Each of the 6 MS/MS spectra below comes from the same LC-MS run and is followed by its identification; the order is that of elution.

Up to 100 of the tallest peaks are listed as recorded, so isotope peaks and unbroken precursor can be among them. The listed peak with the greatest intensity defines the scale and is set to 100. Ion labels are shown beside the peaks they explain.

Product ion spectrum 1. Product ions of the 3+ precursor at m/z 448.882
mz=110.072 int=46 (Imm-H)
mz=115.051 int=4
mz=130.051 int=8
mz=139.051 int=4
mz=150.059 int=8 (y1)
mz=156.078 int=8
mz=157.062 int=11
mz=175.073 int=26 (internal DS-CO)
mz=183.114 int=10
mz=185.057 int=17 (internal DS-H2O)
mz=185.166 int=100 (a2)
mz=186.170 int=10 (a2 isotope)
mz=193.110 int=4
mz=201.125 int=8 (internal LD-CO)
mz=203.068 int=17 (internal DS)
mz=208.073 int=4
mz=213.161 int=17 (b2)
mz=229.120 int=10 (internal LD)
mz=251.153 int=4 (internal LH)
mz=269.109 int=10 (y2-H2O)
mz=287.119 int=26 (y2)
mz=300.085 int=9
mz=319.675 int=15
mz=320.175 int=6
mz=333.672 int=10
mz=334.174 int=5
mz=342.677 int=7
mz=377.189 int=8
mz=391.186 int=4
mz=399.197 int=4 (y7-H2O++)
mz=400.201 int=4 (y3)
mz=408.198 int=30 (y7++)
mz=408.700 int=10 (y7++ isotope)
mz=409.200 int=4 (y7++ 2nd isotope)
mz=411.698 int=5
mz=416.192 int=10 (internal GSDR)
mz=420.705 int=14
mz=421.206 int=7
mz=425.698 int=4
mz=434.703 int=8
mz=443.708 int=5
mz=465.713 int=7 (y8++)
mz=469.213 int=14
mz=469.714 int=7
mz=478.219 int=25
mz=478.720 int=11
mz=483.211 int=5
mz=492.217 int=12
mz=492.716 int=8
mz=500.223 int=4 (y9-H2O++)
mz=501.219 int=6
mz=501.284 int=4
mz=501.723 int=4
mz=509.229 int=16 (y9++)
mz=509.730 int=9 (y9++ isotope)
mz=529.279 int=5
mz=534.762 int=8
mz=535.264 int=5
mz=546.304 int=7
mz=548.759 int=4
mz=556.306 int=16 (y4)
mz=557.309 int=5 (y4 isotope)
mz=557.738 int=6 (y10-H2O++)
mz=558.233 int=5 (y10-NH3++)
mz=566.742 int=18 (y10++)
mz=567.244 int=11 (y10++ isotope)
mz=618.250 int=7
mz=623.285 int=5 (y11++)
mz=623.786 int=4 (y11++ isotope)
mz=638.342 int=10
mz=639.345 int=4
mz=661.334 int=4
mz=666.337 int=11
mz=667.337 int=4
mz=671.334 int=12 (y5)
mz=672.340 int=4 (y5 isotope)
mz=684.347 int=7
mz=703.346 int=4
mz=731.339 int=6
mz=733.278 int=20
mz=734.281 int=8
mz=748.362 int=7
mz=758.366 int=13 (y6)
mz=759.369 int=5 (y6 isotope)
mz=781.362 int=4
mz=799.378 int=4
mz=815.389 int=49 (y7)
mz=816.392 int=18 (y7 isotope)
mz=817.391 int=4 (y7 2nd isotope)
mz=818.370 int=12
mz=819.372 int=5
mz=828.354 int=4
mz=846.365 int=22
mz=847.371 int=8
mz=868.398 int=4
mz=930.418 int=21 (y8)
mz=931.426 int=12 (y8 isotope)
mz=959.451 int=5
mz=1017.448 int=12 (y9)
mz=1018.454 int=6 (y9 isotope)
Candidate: VLDSDGSDRLHM
Assignment confidence: near certain, 99%

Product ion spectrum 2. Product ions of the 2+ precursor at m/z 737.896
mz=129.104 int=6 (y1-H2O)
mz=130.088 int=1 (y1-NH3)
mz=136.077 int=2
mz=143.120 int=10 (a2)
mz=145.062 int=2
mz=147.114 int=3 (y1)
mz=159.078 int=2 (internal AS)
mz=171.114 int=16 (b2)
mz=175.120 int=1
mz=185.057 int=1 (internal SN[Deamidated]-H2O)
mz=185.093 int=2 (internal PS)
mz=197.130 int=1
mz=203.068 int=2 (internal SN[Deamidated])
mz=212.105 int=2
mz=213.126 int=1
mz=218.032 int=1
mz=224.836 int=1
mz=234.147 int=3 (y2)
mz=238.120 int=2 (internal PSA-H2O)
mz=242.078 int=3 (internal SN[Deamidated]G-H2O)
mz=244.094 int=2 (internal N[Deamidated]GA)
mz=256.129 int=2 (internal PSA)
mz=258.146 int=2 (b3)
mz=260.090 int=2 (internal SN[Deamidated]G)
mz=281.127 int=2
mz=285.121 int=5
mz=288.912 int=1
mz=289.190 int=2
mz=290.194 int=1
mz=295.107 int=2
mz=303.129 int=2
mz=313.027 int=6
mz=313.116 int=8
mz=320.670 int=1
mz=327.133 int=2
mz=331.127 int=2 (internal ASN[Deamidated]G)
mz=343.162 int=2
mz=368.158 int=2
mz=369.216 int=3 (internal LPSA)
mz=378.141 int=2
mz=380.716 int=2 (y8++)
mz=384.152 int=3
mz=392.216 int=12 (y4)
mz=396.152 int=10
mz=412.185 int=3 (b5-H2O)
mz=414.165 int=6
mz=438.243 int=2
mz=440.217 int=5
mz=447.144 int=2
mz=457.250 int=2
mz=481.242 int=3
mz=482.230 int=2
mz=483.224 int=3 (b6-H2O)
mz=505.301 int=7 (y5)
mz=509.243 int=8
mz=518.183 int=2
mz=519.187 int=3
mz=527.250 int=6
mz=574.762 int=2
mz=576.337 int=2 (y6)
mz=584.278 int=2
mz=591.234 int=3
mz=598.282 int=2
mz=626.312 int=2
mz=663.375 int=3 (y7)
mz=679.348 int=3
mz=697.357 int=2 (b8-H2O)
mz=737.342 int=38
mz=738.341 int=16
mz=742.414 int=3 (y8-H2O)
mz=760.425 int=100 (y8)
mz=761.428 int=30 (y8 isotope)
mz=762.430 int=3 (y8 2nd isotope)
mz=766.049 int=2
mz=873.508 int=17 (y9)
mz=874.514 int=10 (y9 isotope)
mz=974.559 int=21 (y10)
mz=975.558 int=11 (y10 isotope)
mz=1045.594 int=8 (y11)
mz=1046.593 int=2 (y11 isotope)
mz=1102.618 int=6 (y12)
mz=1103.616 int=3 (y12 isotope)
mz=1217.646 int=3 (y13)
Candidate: VASN[Deamidated]GATLPSALSASK
Assignment confidence: near certain, 99%

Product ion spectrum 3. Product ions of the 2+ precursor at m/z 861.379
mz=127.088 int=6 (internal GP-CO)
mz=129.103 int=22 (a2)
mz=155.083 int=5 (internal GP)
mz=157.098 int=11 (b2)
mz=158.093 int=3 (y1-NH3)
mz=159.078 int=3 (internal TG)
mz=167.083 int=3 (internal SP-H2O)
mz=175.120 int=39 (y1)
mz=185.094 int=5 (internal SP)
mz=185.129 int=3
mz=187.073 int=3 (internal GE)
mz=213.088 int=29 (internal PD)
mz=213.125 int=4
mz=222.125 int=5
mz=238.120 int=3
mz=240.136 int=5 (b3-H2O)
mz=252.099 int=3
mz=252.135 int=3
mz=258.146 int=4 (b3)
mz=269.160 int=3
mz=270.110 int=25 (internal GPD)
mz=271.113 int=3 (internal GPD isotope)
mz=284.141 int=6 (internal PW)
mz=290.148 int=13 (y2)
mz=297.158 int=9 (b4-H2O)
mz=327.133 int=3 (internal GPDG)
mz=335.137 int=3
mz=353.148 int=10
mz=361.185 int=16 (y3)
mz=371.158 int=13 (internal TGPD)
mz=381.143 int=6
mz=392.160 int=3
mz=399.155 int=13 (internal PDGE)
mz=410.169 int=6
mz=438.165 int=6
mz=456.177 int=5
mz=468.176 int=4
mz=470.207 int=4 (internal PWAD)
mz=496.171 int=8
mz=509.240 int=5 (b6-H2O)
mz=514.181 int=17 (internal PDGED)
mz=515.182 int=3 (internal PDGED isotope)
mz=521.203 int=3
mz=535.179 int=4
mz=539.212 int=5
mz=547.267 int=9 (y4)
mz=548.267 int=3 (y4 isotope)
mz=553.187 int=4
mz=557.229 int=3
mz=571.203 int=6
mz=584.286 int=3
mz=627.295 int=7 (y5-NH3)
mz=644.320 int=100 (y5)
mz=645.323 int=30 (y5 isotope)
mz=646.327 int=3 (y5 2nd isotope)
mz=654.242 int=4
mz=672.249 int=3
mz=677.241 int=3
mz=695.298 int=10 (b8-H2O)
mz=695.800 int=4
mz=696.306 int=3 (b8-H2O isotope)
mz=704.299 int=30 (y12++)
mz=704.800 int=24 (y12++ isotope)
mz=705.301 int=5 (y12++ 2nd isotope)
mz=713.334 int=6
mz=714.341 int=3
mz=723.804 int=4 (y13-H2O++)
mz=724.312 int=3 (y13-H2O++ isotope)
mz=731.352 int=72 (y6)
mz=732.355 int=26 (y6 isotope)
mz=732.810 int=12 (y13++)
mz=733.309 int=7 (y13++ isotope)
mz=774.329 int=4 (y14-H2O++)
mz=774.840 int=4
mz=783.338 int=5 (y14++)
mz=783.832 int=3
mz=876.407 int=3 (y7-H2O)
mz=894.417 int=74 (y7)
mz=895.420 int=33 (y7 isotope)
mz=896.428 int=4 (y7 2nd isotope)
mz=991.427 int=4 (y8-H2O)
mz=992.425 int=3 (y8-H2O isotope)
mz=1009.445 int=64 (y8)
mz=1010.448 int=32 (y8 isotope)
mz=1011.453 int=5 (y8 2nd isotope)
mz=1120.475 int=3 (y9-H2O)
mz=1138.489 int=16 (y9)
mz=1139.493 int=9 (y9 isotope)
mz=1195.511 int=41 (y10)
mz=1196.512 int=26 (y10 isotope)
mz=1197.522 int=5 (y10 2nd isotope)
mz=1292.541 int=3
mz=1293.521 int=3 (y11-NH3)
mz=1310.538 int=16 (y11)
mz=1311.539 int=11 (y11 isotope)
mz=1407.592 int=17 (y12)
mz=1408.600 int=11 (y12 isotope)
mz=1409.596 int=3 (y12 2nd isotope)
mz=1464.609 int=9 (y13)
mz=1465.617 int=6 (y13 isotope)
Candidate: GVTGPDGEDYSPWADR
Assignment confidence: near certain, 99%

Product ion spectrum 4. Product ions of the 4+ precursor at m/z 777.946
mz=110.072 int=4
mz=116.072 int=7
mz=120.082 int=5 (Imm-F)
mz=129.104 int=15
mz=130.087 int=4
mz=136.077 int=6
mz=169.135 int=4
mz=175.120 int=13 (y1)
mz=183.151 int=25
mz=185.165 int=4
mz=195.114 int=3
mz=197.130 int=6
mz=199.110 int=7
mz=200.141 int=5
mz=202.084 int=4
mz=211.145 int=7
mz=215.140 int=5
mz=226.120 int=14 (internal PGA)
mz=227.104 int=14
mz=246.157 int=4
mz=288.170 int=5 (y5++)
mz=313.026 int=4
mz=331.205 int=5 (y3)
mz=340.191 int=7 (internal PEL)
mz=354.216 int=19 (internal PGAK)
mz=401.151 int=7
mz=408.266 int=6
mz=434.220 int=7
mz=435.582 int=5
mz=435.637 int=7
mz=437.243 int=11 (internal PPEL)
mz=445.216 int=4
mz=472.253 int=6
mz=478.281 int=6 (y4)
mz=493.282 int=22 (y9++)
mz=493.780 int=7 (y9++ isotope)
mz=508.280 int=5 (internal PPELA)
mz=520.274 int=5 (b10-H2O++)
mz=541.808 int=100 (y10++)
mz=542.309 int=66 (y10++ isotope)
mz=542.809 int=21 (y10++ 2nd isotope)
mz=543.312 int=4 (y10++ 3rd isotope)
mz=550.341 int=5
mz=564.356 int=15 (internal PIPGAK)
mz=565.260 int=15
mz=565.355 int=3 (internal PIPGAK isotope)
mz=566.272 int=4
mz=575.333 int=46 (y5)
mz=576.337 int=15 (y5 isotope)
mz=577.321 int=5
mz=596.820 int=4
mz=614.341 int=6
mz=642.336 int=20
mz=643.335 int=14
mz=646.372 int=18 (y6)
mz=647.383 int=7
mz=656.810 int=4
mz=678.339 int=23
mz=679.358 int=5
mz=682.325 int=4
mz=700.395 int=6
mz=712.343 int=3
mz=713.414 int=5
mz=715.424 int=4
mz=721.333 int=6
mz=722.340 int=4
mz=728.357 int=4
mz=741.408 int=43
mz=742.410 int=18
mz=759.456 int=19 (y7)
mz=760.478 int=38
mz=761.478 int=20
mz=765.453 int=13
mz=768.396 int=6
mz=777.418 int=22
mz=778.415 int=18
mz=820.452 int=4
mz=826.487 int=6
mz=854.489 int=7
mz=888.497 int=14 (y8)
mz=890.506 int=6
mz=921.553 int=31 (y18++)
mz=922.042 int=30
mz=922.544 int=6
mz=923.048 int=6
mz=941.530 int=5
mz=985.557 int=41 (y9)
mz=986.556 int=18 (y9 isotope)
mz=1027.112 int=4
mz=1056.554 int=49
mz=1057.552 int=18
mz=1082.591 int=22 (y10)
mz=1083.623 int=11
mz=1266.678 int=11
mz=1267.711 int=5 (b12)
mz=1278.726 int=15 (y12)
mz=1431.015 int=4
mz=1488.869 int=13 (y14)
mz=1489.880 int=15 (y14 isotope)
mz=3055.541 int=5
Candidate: [Acetyl]-ASKSNLVISDPIPGAKPLPVPPELAPFVGR
Assignment confidence: very likely, 90%

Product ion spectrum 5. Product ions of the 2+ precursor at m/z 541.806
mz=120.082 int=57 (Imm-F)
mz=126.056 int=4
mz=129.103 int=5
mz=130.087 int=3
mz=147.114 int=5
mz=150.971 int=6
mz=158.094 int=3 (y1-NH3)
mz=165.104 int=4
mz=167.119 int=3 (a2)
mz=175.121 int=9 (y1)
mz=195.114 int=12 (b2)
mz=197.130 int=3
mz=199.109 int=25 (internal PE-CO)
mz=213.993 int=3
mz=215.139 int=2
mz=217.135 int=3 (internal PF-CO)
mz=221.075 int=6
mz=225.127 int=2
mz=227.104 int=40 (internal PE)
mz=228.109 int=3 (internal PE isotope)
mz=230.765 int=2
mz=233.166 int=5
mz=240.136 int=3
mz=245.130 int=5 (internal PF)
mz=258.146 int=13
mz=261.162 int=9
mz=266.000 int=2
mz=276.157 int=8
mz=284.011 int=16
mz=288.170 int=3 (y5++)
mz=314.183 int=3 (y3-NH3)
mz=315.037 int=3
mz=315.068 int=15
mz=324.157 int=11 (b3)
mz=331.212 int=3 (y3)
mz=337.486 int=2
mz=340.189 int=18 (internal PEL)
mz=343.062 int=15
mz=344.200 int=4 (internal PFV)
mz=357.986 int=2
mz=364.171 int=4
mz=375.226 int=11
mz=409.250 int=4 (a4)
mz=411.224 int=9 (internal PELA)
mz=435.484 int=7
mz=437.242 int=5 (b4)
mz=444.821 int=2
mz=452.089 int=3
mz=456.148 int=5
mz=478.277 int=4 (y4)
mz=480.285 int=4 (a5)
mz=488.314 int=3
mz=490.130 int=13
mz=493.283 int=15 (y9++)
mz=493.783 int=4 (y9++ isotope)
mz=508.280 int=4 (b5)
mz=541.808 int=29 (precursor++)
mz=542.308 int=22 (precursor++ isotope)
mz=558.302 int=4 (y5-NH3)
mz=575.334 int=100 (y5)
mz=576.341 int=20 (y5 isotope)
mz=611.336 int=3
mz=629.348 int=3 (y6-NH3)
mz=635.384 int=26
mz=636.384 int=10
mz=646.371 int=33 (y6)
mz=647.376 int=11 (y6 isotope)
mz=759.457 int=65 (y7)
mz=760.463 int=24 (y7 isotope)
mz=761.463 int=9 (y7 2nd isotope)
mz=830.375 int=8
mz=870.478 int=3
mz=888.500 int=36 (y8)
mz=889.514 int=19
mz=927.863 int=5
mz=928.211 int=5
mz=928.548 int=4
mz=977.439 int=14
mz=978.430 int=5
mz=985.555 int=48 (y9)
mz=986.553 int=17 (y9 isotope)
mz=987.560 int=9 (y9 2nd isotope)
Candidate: PPELAPFVGR
Assignment confidence: near certain, 99%

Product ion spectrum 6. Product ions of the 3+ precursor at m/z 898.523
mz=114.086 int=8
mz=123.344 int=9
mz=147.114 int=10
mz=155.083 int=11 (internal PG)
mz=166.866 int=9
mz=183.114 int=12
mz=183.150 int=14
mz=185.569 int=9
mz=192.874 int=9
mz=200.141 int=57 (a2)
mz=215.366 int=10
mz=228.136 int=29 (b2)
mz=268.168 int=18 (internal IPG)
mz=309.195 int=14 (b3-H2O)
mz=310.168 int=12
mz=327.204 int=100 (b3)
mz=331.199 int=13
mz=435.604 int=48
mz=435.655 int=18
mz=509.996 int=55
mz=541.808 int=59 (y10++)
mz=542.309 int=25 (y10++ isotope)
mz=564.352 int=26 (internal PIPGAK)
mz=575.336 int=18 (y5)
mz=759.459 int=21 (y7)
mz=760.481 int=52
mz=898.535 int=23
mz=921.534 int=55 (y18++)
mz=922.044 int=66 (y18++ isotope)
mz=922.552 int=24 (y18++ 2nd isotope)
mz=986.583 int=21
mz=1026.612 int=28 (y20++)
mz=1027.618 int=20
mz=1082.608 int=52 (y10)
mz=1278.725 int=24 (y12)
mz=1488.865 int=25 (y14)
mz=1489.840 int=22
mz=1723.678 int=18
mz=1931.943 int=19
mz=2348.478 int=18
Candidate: NLVISDPIPGAKPLPVPPELAPFVGR
Assignment confidence: very likely, 90%

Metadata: Source organism: Homo sapiens. Fragmentation by HCD.